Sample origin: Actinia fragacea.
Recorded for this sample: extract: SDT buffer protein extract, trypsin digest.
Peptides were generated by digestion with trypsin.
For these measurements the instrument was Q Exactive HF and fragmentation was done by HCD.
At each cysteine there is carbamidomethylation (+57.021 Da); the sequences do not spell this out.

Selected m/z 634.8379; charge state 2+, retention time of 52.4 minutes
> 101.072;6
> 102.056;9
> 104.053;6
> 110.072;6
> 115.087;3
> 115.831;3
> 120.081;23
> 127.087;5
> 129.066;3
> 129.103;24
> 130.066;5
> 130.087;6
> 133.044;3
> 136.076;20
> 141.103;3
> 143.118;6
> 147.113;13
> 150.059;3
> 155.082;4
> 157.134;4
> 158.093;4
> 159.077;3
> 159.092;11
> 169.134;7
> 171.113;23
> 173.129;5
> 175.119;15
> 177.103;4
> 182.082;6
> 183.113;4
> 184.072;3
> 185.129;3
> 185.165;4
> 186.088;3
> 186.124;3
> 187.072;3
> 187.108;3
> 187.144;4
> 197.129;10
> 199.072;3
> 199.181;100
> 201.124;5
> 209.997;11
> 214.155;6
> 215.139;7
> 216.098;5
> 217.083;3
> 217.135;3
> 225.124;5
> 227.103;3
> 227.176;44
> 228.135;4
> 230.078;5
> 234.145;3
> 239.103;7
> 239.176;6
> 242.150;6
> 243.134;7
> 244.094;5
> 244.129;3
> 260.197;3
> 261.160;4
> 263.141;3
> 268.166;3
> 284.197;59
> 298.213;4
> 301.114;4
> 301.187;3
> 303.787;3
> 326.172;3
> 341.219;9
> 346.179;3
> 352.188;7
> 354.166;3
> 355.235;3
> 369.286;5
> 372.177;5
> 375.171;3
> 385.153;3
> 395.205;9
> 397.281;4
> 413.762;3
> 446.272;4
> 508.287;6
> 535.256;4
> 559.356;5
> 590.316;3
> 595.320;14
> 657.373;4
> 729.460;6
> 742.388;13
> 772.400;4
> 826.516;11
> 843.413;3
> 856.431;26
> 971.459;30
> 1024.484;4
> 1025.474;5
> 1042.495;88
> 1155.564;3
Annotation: 120.081 = F immonium, 136.076 = Y immonium, 143.118 = internal-LG-CO, 157.134 = internal-IA-CO, 158.093 = y1-NH3, 159.077 = internal-AN[Deamidated]-CO, 171.113 = internal-LG, 173.129 = internal-SL-CO, 175.119 = y1, 183.113 = internal-SL-H2O, 185.129 = internal-IA, 187.072 = internal-AN[Deamidated], 199.181 = a2, 201.124 = internal-SL, 227.176 = b2, 230.078 = internal-N[Deamidated]N, 298.213 = b3, 301.114 = internal-AN[Deamidated]N, 395.205 = y3, 508.287 = y4, 595.320 = y5, 742.388 = y6, 856.431 = y7, 971.459 = y8, 1024.484 = y9-H2O, 1025.474 = y9-NH3, 1042.495 = y9
Peptide: LIAN[Deamidated]NFSLGYR
ID confidence: firm, 99%
Modifications: deamidation on N4
Monoisotopic mass: 1267.6561 Da
Precursor mass error: +4.1 ppm
Source protein: Voltage-dependent anion-selective channel protein 2-like (LOC116298539, A0A6P8ICS7)
Location: 165-175
Measured neutral mass: 1267.661 Da
Residues the ladder does not order: G9-Y10